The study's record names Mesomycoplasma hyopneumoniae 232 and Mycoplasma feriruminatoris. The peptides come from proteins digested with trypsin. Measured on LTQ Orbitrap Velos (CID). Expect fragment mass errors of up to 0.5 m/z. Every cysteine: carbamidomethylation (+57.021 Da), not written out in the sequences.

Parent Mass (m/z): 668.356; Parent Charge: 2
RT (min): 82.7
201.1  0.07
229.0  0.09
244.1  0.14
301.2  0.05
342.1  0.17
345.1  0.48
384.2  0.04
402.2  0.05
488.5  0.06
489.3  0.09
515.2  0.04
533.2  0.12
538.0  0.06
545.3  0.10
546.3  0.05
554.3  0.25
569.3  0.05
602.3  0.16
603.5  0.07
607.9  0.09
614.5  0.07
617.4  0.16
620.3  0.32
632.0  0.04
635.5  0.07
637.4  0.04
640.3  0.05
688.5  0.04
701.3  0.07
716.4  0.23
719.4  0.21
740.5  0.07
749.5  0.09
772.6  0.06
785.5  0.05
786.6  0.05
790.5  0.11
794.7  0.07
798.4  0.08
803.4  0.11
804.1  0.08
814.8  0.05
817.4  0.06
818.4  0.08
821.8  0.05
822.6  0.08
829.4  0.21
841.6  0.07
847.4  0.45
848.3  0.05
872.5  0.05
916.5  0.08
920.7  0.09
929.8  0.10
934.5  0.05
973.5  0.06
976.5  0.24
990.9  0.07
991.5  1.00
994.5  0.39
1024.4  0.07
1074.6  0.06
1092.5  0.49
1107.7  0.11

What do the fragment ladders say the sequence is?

Neutral mass 1334.697 Da (precursor m/z 668.356, 2+).

The y ladder begins at 19.018 (water plus a proton) and is read from the C-terminus:
y2 244.1: +225.1 = a gap consistent with K/Q + P
y3 345.1: +101.0 = T
y4 402.2: +57.1 = G
y5 533.2: +131.0 = M
y6 620.3: +87.1 = S
y7 719.4: +99.1 = V
y8 790.5: +71.1 = A
y9 847.4: +56.9 = G
y10 994.5: +147.1 = F
y11 1107.7: +113.2 = L/I
From the final y ion to the full peptide (MH+): 228.0 = a gap consistent with D + L/I, or E + V, or M + P, or N + N

We read the b series from the N-terminus, starting from a proton (1.007):
b2 229.0: +228.0 = a gap consistent with D + L/I, or E + V, or M + P, or N + N
b3 342.1: +113.1 = L/I
b4 489.3: +147.2 = F
b? 617.4: +128.1 = a gap consistent with K/Q, or A + G
b? 716.4: +99.0 = V
b? 803.4: +87.0 = S
b? 934.5: +131.1 = M
b? 991.5: +57.0 = G
b? 1092.5: +101.0 = T
The last b ion falls 225.2 short of MH+ minus water, which corresponds to a gap consistent with K/Q + P

Together the steps give <228.0>LFGAVSMGT<225.1>, with each open stretch written as its mass. Each L may be isoleucine.

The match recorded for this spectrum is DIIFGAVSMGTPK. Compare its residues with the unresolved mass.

DI accounts for the 228.0 gap (calc. 228.111).
PK accounts for the 225.1 gap (calc. 225.148).
Peptide mass: 1334.690 Da (calculated).

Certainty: probable
Annotation: 244.1 (y2 +PK), 345.1 (y3 +T), 402.2 (y4 +G), 533.2 (y5 +M), 620.3 (y6 +S), 719.4 (y7 +V), 790.5 (y8 +A), 847.4 (y9 +G), 994.5 (y10 +F), 1107.7 (y11 +I), 554.3 (y11 2+), 229.0 (b2 +DI), 342.1 (b3 +I), 489.3 (b4 +F), 617.4 (b6 +GA), 716.4 (b7 +V), 803.4 (b8 +S), 934.5 (b9 +M), 991.5 (b10 +G), 1092.5 (b11 +T), 384.2 (y4-H2O), 515.2 (y5-H2O), 602.3 (y6-H2O), 701.3 (y7-H2O), 829.4 (y9-H2O), 976.5 (y10-H2O), 545.3 (y11-H2O 2+), 785.5 (b8-H2O), 916.5 (b9-H2O), 973.5 (b10-H2O), 1074.6 (b11-H2O), 201.1 (a2), 688.5 (a7), 603.5 (y6-H2O 13C), 848.3 (y9 13C)